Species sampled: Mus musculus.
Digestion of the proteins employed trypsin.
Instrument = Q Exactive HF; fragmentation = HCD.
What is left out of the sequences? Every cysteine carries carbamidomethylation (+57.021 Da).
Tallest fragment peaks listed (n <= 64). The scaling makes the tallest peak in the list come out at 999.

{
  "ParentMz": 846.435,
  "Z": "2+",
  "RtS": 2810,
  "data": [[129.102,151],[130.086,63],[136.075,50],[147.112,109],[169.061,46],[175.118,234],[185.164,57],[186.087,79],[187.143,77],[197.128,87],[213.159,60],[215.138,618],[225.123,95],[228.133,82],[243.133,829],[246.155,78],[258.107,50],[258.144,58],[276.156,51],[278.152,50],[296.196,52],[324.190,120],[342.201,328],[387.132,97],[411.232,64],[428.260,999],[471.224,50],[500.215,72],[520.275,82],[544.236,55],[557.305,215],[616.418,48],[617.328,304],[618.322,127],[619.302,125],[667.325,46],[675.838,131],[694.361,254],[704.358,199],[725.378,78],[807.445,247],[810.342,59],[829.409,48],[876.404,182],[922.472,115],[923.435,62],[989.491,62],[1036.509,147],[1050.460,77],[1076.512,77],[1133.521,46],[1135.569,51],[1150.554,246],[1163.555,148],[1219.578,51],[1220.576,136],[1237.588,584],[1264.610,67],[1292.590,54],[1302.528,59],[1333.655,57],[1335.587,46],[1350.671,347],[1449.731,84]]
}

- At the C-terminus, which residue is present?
  Arginine (R)

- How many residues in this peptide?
  15 amino acid residues.

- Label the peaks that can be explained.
  175.12 (y1 +R) | 428.26 (y4 +PGV) | 557.31 (y5 +E) | 694.36 (y6 +H) | 807.45 (y7 +L) | 922.47 (y8 +D) | 1036.51 (y9 +N) | 1150.55 (y10 +N) | 1237.59 (y11 +S) | 619.30 (y11++) | 1350.67 (y12 +L) | 675.84 (y12++) | 1449.73 (y13 +V) | 725.38 (y13++) | 243.13 (b2 +EL) | 342.20 (b3 +V) | 1135.57 (b10) | 1264.61 (b11 +E) | 411.23 (y4-NH3) | 1133.52 (y10-NH3) | 1219.58 (y11-H2O) | 1333.66 (y12-NH3) | 667.33 (y12-NH3++) | 225.12 (b2-H2O) | 324.19 (b3-H2O) | 215.14 (a2) | 185.16 (int. LV-CO) | 213.16 (int. LV)

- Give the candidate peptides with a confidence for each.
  {"ELVLSNNDLHEPGVR": "confident"}

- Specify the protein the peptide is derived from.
  Ribonuclease inhibitor (Rnh1, Q91VI7), residues 169 to 183.